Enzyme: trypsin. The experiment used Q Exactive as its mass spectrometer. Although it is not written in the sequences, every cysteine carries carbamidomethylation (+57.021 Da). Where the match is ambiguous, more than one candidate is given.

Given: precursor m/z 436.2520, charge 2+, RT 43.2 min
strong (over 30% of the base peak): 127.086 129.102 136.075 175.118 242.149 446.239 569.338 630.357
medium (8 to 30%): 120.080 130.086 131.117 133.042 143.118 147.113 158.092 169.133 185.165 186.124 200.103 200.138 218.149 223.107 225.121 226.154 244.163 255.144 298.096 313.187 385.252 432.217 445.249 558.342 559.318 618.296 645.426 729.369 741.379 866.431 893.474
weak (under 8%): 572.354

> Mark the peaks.
175.118: y1 +R; 446.239: y4 +SSP; 559.318: y5 +I; 630.357: y6 +A; 242.149: b2 +LQ; 313.187: b3 +A; 158.092: y1-NH3; 255.144: y2-NH3; 741.379: y7-NH3; 225.121: b2-NH3

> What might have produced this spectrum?
1) LQAISSPR, 95%

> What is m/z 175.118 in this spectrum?
m/z 175.118 = y1; the last residue (R), charge 1+.

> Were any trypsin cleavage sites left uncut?
The peptide contains none.

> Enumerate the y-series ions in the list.
y1, y4, y5 and y6.

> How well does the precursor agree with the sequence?
The m/z calculates to 436.2534, so the error is -3.3 ppm.